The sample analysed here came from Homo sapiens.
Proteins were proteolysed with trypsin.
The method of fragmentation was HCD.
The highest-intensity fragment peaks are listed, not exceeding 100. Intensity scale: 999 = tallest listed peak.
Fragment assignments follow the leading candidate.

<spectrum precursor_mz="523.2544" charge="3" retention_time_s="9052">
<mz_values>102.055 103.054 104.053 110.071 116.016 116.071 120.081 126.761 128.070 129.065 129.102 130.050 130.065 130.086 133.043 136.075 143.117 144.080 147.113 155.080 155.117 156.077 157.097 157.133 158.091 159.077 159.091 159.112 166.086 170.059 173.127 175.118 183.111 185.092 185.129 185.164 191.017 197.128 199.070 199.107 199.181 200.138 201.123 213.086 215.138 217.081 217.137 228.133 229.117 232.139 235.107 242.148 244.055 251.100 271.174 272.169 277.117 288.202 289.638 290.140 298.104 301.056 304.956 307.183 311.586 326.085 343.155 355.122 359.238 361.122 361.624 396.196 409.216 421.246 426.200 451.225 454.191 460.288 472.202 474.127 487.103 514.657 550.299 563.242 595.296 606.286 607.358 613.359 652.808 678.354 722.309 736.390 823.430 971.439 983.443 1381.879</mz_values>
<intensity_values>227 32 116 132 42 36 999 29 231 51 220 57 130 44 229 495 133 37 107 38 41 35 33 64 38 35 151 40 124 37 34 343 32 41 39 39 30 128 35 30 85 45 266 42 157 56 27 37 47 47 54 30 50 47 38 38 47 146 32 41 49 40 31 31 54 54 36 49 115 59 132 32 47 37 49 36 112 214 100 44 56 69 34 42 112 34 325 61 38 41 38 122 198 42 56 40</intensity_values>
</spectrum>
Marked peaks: [(175.118, "y1 +R"), (288.202, "y2 +L"), (359.238, "y3 +A"), (460.288, "y4 +T"), (607.358, "y5 +F"), (736.390, "y6 +E"), (823.430, "y7 +S"), (983.443, "y8 +C(cam)"), (472.202, "b5"), (158.091, "y1-NH3"), (271.174, "y2-NH3"), (298.104, "b3-H2O"), (355.122, "b4-H2O"), (454.191, "b5-H2O"), (102.055, "a1"), (217.081, "a2"), (228.133, "int AGV"), (120.081, "F immonium"), (133.043, "C(cam) immonium")]
Sequence: EDAGVIC(cam)SEFTALR
Posterior probability: 90%
Runners-up: none
PTMs: carbamidomethylation on C7
Calculated monoisotopic mass: 1566.7348 Da
Precursor error: +4.2 ppm
Protein: Scavenger receptor cysteine-rich type 1 protein M160 (CD163L1, Q9NR16)
Organism: Homo sapiens
Neutral mass: 1566.741 Da